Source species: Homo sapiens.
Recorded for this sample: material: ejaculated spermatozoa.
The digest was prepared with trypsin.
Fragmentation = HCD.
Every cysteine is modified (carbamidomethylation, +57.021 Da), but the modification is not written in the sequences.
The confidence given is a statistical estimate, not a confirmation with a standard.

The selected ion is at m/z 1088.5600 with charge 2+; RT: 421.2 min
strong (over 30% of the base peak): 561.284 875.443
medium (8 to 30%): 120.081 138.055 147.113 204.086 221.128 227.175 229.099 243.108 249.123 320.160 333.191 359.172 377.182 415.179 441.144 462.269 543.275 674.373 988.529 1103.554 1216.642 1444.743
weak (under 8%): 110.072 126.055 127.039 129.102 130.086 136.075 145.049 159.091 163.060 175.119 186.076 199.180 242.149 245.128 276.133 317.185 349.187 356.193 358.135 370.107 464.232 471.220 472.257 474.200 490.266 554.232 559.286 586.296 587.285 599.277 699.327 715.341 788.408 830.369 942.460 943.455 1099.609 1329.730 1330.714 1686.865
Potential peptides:
1. TFAGINQDLLDISNLPMWK: 0.99
Theoretical neutral mass: 2175.1034 Da | Precursor error: +0.9 ppm | Share of listed intensity explained: 80% | From protein: Dynein axonemal heavy chain 8 (DNAH8, Q96JB1) | Protein positions: 4029-4047 | Neutral mass: 2175.105 Da
What each peak is:
- imm. F, 120.081
- y1-H2O, 129.102
- y1-NH3, 130.086
- y1, 147.113
- imm. W, 159.091
- internal LL-CO, 199.180
- a2, 221.128
- internal LL, 227.175
- internal PM, 229.099
- internal AGI, 242.149
- internal NQ, 243.108
- b2, 249.123
- internal FAG, 276.133
- b3, 320.160
- y2, 333.191
- a4, 349.187
- internal INQ, 356.193
- internal NQD, 358.135
- b4-H2O, 359.172
- b4, 377.182
- internal PMW, 415.179
- a5, 462.269
- y3, 464.232
- internal INQD, 471.220
- b5-H2O, 472.257
- b5, 490.266
- y9-H2O(2+), 543.275
- y4, 561.284
- b6-H2O, 586.296
- b6-NH3, 587.285
- y5, 674.373
- b7-NH3, 715.341
- y6, 788.408
- b8-NH3, 830.369
- y7, 875.443
- b9-H2O, 942.460
- b9-NH3, 943.455
- y8, 988.529
- y9, 1103.554
- y10, 1216.642
- y11, 1329.730
- y12, 1444.743